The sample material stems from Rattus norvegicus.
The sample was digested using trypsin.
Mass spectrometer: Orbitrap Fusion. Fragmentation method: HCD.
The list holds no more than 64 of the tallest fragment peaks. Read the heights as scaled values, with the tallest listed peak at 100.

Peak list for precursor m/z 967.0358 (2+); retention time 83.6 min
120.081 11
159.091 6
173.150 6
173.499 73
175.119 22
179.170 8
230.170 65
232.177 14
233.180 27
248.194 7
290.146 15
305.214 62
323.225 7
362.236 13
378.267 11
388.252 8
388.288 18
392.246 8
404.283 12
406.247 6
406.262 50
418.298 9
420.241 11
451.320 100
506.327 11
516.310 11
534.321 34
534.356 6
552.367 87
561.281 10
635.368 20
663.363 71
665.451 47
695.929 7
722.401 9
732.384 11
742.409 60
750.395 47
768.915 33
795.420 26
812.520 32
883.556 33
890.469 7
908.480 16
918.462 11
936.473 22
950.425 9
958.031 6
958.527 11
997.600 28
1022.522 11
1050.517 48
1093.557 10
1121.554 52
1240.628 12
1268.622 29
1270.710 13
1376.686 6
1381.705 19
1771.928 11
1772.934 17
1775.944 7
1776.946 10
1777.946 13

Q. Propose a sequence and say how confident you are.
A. (tmtpro)-TQESWNAFLTK(tmtpro), almost certain, 99%

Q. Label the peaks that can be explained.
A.
* 451.320 = y1
* 552.367 = y2
* 665.451 = y3
* 812.520 = y4
* 883.556 = y5
* 997.600 = y6
* 1270.710 = y8
* 406.262 = b1
* 534.321 = b2
* 663.363 = b3
* 750.395 = b4
* 936.473 = b5
* 1050.517 = b6
* 1121.554 = b7
* 1268.622 = b8
* 1381.705 = b9
* 534.356 = y2-H2O
* 516.310 = b2-H2O
* 732.384 = b4-H2O
* 918.462 = b5-H2O
* 378.267 = a1
* 506.327 = a2
* 635.368 = a3
* 722.401 = a4
* 908.480 = a5
* 1022.522 = a6
* 1093.557 = a7
* 1240.628 = a8
* 958.031 = parent-H2O^2
* 958.527 = parent-NH3^2
* 120.081 = F immonium
* 159.091 = W immonium
* 305.214 = cleaved tag

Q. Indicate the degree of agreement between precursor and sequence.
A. theoretical_mz=967.0374; error=-1.6 ppm.

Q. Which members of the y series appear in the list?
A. y1, y2, y3, y4, y5, y6 and y8.

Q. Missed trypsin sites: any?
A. Zero.

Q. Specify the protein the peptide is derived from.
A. Trafficking protein particle complex subunit 10 (Trappc10, F1MAQ4), residues 175 to 185; it is shared, with other genes numbering 1.